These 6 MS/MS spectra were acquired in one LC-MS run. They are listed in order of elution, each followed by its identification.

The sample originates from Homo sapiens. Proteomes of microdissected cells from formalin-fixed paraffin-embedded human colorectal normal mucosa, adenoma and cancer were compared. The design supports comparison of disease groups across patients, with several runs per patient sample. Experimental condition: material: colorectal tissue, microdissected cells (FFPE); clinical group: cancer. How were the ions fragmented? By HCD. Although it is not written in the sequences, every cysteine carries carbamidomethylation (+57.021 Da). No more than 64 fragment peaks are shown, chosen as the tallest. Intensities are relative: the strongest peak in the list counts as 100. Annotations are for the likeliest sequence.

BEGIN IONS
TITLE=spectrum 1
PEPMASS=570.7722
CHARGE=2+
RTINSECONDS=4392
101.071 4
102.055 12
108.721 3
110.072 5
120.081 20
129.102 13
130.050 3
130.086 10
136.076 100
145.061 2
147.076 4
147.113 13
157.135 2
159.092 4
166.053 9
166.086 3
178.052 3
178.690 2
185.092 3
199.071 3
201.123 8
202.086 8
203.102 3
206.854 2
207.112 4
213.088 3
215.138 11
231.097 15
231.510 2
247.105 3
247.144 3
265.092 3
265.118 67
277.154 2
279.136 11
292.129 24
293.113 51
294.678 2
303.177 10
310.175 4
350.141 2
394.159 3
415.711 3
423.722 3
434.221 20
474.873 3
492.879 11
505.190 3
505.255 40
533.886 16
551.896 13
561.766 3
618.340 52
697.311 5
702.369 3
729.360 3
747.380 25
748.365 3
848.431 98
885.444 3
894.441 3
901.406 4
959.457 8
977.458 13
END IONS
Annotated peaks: 147.076 is y1 | 303.177 is y2 | 434.221 is y3 | 505.255 is y4 | 618.340 is y5 | 747.380 is y6 | 848.431 is y7 | 977.458 is y8 | 293.113 is b2 | 394.159 is b3 | 130.050 is y1-NH3 | 729.360 is y6-H2O | 415.711 is y7-H2O^2+ | 959.457 is y8-H2O | 505.190 is b4-H2O | 265.118 is a2 | 561.766 is precursor-H2O^2+ | 203.102 is internal-ET-CO | 213.088 is internal-ET-H2O | 231.097 is internal-ET | 101.071 is imm. Q | 102.055 is imm. E | 136.076 is imm. Y
Candidate: YETELAMRQ
P(correct): 99%
Could also be: -
Monoisotopic mass: 1139.5281 Da; Observed mass: 1139.530 Da

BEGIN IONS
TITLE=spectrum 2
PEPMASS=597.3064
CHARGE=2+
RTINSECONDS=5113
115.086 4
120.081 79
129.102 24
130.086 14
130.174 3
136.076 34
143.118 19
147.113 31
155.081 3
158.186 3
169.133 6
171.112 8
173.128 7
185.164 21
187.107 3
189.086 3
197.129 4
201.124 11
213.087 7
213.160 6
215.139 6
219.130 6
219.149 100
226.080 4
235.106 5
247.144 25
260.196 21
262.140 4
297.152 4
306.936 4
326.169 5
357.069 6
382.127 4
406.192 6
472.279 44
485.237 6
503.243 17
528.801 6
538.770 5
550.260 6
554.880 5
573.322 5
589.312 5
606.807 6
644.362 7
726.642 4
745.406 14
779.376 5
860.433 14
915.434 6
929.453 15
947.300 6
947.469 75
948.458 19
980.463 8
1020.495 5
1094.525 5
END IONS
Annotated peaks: 147.113 is y1 | 260.196 is y2 | 472.279 is y4 | 573.322 is y5 | 644.362 is y6 | 745.406 is y7 | 860.433 is y8 | 947.469 is y9 | 1094.525 is y10 | 247.144 is b2 | 550.260 is b5 | 129.102 is y1-H2O | 130.086 is y1-NH3 | 929.453 is y9-H2O | 538.770 is y10-H2O^2+ | 219.149 is a2 | 213.087 is internal-PD | 235.106 is internal-FS | 326.169 is internal-PDI | 120.081 is imm. F
Candidate: VFSDTATPDIK
P(correct): 99%
Could also be: -
Monoisotopic mass: 1192.5976 Da; Observed mass: 1192.598 Da

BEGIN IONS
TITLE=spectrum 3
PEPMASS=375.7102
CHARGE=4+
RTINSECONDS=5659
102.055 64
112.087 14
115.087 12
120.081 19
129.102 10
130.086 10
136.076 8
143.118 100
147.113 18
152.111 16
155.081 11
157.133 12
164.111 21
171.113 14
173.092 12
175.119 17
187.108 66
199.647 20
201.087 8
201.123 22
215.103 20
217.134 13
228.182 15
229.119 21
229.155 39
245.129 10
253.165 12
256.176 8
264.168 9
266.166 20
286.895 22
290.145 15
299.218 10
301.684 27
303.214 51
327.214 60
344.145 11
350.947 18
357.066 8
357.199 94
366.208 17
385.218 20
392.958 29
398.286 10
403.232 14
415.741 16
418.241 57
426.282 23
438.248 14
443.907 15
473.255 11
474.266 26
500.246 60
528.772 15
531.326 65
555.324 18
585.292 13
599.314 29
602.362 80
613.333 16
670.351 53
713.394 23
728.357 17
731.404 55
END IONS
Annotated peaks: 147.113 is y1 | 303.214 is y2 | 152.111 is y2^2+ | 418.241 is y3 | 531.326 is y4 | 266.166 is y4^2+ | 602.362 is y5 | 301.684 is y5^2+ | 731.404 is y6 | 366.208 is y6^2+ | 415.741 is y7^2+ | 473.255 is y8^2+ | 443.907 is y11^3+ | 171.113 is b2 | 327.214 is b3 | 164.111 is b3^2+ | 426.282 is b4 | 555.324 is b5 | 670.351 is b6 | 385.218 is b7^2+ | 599.314 is b11^2+ | 129.102 is y1-H2O | 130.086 is y1-NH3 | 713.394 is y6-H2O | 357.199 is y6-H2O^2+ | 528.772 is y9-H2O^2+ | 143.118 is a2 | 299.218 is a3 | 398.286 is a4 | 173.092 is internal-EA-CO | 187.108 is internal-DV-CO | 201.087 is internal-EA | 201.123 is internal-VE-CO | 215.103 is internal-DV | 228.182 is internal-RV-CO | 229.119 is internal-VE | 256.176 is internal-RV | 344.145 is internal-VED | 500.246 is internal-RVED | 102.055 is imm. E | 112.087 is imm. R-NH3
Candidate: GLRVEDVEALDRK
P(correct): 99%
Could also be: -
Monoisotopic mass: 1498.8104 Da; Observed mass: 1498.812 Da

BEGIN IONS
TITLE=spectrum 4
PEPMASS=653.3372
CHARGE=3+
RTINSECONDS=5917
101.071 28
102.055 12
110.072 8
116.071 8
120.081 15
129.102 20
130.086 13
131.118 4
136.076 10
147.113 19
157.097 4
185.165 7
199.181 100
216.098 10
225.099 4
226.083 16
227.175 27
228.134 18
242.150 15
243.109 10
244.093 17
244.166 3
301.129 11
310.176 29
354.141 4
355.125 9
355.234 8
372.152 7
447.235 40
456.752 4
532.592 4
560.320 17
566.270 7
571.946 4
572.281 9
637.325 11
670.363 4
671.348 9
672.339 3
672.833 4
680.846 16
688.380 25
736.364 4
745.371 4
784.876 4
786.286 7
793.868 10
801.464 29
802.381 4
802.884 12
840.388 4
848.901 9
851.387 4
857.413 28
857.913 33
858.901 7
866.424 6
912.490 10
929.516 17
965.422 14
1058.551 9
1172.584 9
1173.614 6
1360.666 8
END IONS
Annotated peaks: 147.113 is y1 | 310.176 is y2 | 447.235 is y3 | 560.320 is y4 | 688.380 is y5 | 801.464 is y6 | 929.516 is y7 | 1058.551 is y8 | 1172.584 is y9 | 637.325 is y10^2+ | 1360.666 is y11 | 680.846 is y11^2+ | 745.371 is y12^2+ | 802.381 is y13^2+ | 866.424 is y14^2+ | 227.175 is b2 | 355.234 is b3 | 129.102 is y1-H2O | 130.086 is y1-NH3 | 671.348 is y5-NH3 | 912.490 is y7-NH3 | 456.752 is y7-NH3^2+ | 672.339 is y11-NH3^2+ | 736.364 is y12-H2O^2+ | 793.868 is y13-NH3^2+ | 857.413 is y14-H2O^2+ | 857.913 is y14-NH3^2+ | 199.181 is a2 | 216.098 is internal-TN | 226.083 is internal-NE-H2O | 242.150 is internal-LQ | 243.109 is internal-QN | 244.093 is internal-NE | 301.129 is internal-HY | 354.141 is internal-QNE-H2O | 372.152 is internal-QNE | 101.071 is imm. Q | 102.055 is imm. E | 110.072 is imm. H | 136.076 is imm. Y
Candidate: LLQNESTNEQLQIHYK
P(correct): 99%
Could also be: -
Monoisotopic mass: 1956.9905 Da; Observed mass: 1956.990 Da

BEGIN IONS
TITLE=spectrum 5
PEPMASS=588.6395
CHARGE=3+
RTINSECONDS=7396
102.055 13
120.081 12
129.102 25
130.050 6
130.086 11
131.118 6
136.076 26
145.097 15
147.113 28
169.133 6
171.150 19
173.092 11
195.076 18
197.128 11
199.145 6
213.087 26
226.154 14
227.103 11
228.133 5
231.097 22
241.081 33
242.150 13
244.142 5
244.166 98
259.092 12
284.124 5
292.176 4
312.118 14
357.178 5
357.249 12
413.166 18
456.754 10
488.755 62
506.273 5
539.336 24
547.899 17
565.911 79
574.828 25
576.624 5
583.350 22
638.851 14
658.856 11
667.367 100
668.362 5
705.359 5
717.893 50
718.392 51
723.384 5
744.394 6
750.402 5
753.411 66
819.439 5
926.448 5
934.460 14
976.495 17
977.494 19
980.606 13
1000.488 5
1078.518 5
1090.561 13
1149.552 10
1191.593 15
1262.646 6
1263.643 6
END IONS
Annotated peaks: 147.113 is y1 | 244.166 is y2 | 357.249 is y3 | 583.350 is y5 | 292.176 is y5^2+ | 574.828 is y9^2+ | 638.851 is y10^2+ | 667.367 is y11^2+ | 717.893 is y12^2+ | 753.411 is y13^2+ | 259.092 is b2 | 129.102 is y1-H2O | 130.086 is y1-NH3 | 226.154 is y2-H2O | 658.856 is y11-NH3^2+ | 241.081 is b2-H2O | 312.118 is b3-H2O | 413.166 is b4-H2O | 1000.488 is b9-H2O | 102.055 is a1 | 231.097 is a2 | 145.097 is internal-AT-CO | 173.092 is internal-AT | 227.103 is internal-PE | 120.081 is imm. F | 136.076 is imm. Y | 718.392 is y12^2+ M+1
Candidate: EEATGQFRVYPELPK
P(correct): 99%
Could also be: -
Monoisotopic mass: 1762.8890 Da; Observed mass: 1762.897 Da

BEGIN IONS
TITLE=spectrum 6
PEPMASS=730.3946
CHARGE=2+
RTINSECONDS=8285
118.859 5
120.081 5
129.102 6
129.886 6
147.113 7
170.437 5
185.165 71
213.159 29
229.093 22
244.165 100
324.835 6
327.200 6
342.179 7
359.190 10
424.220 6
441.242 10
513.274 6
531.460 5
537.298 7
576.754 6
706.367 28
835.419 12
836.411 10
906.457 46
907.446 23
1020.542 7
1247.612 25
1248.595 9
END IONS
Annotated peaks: 147.113 is y1 | 244.165 is y2 | 359.190 is y3 | 706.367 is y6 | 835.419 is y7 | 906.457 is y8 | 1247.612 is y11 | 213.159 is b2 | 327.200 is b3 | 441.242 is b4 | 129.102 is y1-H2O | 424.220 is b4-NH3 | 537.298 is b5-NH3 | 185.165 is a2 | 229.093 is internal-NN | 342.179 is internal-NNL | 120.081 is imm. F
Candidate: IVNNLAEFTVDPK
P(correct): 99%
Could also be: -
Monoisotopic mass: 1458.7718 Da; Observed mass: 1458.775 Da